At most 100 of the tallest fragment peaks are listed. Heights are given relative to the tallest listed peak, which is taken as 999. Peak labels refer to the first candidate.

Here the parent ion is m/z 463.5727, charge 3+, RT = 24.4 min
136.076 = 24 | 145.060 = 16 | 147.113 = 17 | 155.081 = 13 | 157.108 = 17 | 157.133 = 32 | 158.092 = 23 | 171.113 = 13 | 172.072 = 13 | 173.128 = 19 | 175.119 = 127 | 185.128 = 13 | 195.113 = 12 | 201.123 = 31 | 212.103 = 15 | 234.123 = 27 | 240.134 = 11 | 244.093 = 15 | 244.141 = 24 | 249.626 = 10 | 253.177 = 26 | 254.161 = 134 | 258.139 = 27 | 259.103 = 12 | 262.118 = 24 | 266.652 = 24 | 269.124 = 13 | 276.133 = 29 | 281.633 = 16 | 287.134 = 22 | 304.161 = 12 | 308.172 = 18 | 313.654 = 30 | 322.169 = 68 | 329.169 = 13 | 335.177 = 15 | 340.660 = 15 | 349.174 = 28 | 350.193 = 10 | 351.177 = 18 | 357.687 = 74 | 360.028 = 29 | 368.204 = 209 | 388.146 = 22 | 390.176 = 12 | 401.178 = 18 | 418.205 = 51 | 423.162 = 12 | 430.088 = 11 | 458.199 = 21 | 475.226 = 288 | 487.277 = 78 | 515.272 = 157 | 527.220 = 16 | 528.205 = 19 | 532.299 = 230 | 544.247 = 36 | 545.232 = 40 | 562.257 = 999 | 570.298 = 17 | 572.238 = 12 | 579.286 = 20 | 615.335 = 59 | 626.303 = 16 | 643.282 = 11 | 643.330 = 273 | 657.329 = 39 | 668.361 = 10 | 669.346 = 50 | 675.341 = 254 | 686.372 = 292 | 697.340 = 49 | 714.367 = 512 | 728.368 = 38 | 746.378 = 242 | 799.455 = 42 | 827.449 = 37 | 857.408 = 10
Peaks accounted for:
175.119  y(1) +R
304.161  y(2) +E
418.205  y(3) +N
475.226  y(4) +G
562.257  y(5) +S
281.633  y(5)^2+
675.341  y(6) +L
746.378  y(7) +A
254.161  b(2) +RP
368.204  b(3) +N
515.272  b(4) +F
258.139  b(4)^2+
643.330  b(5) +Q
322.169  b(5)^2+
714.367  b(6) +A
357.687  b(6)^2+
827.449  b(7) +L
157.108  y(1)-18
158.092  y(1)-17
287.134  y(2)-17
401.178  y(3)-17
458.199  y(4)-17
544.247  y(5)-18
545.232  y(5)-17
657.329  y(6)-18
329.169  y(6)-18^2+
728.368  y(7)-18
857.408  y(8)-17
350.193  b(3)-18
351.177  b(3)-17
249.626  b(4)-17^2+
626.303  b(5)-17
313.654  b(5)-17^2+
697.340  b(6)-17
349.174  b(6)-17^2+
487.277  a(4)
615.335  a(5)
686.372  a(6)
799.455  a(7)
145.060  int SG
157.133  int AL-28
172.072  int GN
173.128  int LS-28
185.128  int AL
201.123  int LS
212.103  int PN
234.123  int NF-28
244.093  int NE
259.103  int SGN
262.118  int NF
276.133  int FQ
388.146  int SGNE
390.176  int NFQ
Peptide call: RPNFQALSGNER
Estimated confidence: confident, 99%
Modified residues: none; Formula: C58H93N21O19; Monoisotopic mass: 1387.6957 Da; Matched intensity: 88%; Backbone bonds with an ion: 10 of 11; Protein: Glutamate receptor ionotropic, kainate 5 (Grik5, Q61626); Position in protein: 431-442; Residues the ladder does not order: R1-P2

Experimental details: Source species: Mus musculus. The sample: genotype: PSD95-GFP knock-in, Cre in CaMKII excitatory neurons; neuron type: excitatory; extract: GFP nanobody pull-down of PSD95 complexes. Peptides were produced with trypsin as the protease. Instrument and fragmentation method: LTQ, HCD.